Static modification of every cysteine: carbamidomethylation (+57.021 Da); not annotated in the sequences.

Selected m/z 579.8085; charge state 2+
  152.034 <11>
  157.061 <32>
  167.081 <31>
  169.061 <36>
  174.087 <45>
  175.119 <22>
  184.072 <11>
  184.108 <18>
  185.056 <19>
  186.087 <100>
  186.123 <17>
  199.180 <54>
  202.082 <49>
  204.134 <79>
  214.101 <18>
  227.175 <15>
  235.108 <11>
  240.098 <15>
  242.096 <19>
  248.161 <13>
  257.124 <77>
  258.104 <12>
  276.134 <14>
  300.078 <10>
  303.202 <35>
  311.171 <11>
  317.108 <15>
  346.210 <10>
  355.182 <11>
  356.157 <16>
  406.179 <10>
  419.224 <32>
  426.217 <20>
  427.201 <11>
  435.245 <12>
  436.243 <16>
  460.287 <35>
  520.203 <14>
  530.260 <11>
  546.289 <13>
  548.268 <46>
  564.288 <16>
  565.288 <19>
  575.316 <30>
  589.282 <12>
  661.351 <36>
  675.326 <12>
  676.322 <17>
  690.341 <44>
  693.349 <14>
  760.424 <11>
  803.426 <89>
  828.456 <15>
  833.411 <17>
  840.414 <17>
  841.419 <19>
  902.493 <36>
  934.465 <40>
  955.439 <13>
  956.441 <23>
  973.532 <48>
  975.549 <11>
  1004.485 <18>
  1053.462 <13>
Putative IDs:
  GQAVLDDTALR: 99%
Chemical formula: C48H83N15O18
Matched intensity: 33%
Cleavages seen: 7 of 10
Protein match: 2''-deoxycytidine 5''-triphosphate deaminase-like protein (SPO2498, Q5LQJ2)
Position in protein: 163-173
Protein's organism: Ruegeria pomeroyi
Ions assigned:
169.061	b2-NH3
175.119	y1
186.087	b2
240.098	b3-NH3
257.124	b3
460.287	y4
575.316	y5
690.341	y6
803.426	y7
902.493	y8
973.532	y9
Likely co-fragmented peptide: QMLAYKDEVIEGNTK, 3+, precursor 580.29. Ions: y2 248.161, y4 419.224, y5 548.268, y6 661.351, y7 760.424, y9 1004.485

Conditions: The study's record names Alteromonas macleodii and Ruegeria pomeroyi DSS-3. Recorded for this sample: strain: DSS-3; material: cells; medium: acetate. Digest: trypsin. Data were collected on Orbitrap Fusion.